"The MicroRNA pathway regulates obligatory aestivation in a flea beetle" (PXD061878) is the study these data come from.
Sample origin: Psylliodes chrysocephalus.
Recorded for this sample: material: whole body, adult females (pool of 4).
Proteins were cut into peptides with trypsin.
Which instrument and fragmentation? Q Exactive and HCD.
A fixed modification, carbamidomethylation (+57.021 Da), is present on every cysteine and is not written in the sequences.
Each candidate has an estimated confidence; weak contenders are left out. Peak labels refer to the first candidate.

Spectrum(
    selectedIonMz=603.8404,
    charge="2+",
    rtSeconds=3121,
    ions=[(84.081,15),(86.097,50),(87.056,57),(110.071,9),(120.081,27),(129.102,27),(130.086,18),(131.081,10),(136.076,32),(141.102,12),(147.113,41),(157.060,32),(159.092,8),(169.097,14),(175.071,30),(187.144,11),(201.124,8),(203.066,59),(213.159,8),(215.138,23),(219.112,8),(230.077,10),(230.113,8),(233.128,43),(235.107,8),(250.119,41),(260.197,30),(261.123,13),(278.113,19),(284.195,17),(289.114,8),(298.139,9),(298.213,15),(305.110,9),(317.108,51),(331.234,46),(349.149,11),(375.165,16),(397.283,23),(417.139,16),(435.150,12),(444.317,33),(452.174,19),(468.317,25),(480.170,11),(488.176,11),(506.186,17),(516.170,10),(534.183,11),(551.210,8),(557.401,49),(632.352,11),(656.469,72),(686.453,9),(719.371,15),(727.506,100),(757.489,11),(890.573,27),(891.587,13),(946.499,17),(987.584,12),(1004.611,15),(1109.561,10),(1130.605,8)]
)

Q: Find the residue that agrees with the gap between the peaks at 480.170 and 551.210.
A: The gap is 71.040, which matches alanine (A), residue mass 71.037.

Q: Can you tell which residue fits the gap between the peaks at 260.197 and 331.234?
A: Gap of 71.037 observed, consistent with residue mass 71.037 for alanine (A).

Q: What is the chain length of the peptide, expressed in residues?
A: It contains 11 residues.

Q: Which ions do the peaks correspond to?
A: 727.506 y7, 656.469 y6, 203.066 b2, 87.056 Imm-N, 317.108 b3, 86.097 Imm-L/I, 557.401 y5, 331.234 y3, 250.119 internal-NY-CO, 147.113 y1, 444.317 y4, 136.076 Imm-Y, 175.071 a2, 260.197 y2, 129.102 y1-H2O, 890.573 y8, 397.283 internal-AVII, 278.113 internal-NY, 452.174 a4, 130.086 y1-NH3, 284.195 internal-AVI, 298.213 internal-IIA, 84.081 Imm-K-NH3, 1004.611 y9, 987.584 y9-NH3, 480.170 b4, 349.149 internal-NYA, 534.183 b5-NH3, 230.077 internal-DN, 213.159 internal-VI, 551.210 b5, 235.107 internal-YA, 289.114 a3

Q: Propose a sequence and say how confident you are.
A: SDNYAVIIALK
Posterior probability: 0.99

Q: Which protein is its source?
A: Proteasome subunit alpha type (PSYICH_LOCUS2508, A0A9P0G5Y6), residues 40 to 50.

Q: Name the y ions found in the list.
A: y1, y2, y3, y4, y5, y6, y7, y8 and y9.

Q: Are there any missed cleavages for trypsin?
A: No.